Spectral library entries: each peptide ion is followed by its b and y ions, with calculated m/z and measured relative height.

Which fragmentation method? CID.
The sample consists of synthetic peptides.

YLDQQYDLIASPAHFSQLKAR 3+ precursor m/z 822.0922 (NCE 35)
277.155	40	b2
392.182	30	b3
493.780	20	y8^2+
520.240	30	b4
577.825	70	y10^2+
621.341	170	y11^2+
648.299	80	b5
656.860	240	y12^2+
702.426	20	y6
713.402	90	y13^2+
769.944	150	y14^2+
811.362	30	b6
827.457	30	y15^2+
849.494	30	y7
908.989	509	y16^2+
926.389	20	b7
973.018	290	y17^2+
986.553	10	y8
1037.047	170	y18^2+
1039.473	30	b8
1094.561	999	y19^2+
1151.103	50	y20^2+
1152.557	30	b9
1154.643	50	y10
1223.594	20	b10
1241.675	10	y11
1312.712	20	y12

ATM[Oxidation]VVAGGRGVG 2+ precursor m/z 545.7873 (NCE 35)
232.129	10	y3
320.127	40	b3
388.230	20	y4
419.196	100	b4
430.226	30	b9^2+
445.252	110	y5
458.737	170	b10^2+
459.745	110	y10^2+
502.273	450	y6
508.271	999	b11^2+
510.269	30	y11^2+
518.264	240	b5
573.310	410	y7
589.301	210	b6
646.323	70	b7
672.379	230	y8
703.344	20	b8
771.447	90	y9
859.445	100	b9
916.467	100	b10
918.483	20	y10

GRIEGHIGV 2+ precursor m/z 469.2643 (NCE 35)
175.108	30	y2
214.130	10	b2
288.192	130	y3
325.672	859	b6^2+
327.214	20	b3
382.214	859	b7^2+
410.725	749	b8^2+
425.251	10	y4
456.257	100	b4
482.272	50	y5
513.278	40	b5
650.337	999	b6
724.399	20	y7
763.421	40	b7

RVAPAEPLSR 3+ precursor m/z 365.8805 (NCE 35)
212.637	140	b4^2+
236.648	999	y4^2+
248.156	130	b5^2+
262.151	40	y2
301.169	30	y5^2+
312.677	500	b6^2+
327.214	140	b3
375.235	40	y3
417.745	10	b8^2+
472.288	639	y4
495.304	200	b5
601.330	20	y5
624.346	330	b6